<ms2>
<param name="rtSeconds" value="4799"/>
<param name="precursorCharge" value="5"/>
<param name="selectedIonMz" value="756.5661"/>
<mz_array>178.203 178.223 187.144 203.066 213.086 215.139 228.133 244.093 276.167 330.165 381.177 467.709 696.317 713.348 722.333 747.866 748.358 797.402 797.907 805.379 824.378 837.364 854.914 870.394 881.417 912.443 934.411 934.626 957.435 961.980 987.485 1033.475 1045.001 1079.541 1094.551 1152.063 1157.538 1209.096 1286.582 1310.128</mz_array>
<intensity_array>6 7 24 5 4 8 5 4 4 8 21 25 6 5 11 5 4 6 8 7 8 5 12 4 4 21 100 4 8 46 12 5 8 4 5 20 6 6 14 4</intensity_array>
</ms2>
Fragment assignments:
276.167,y2
722.333,y6
837.364,y7
934.411,y8
467.709,y8^2+
1033.475,y9
215.139,b2
330.165,b3
912.443,b16^2+
961.980,b17^2+
1094.551,b20^2+
1152.063,b21^2+
187.144,a2
203.066,int SD
213.086,int DP
228.133,int VQ
244.093,int DQ
381.177,int PPAD
Hits:
* TLDPERLGQEGVQREDVPPADLSDQVPDTESETR	90%
Mods: none
Precursor mass error: +0.3 ppm
Cleavages seen: 11 of 33
Neutral mass: 3777.794 Da

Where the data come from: The sample originates from Macaca mulatta. Experimental condition: material: depleted plasma; health: cortical injury of primary motor cortex; time: 14 days after injury (before second infusion). Digestion enzyme: trypsin. Note that the data were acquired on Orbitrap Fusion Lumos with HCD fragmentation.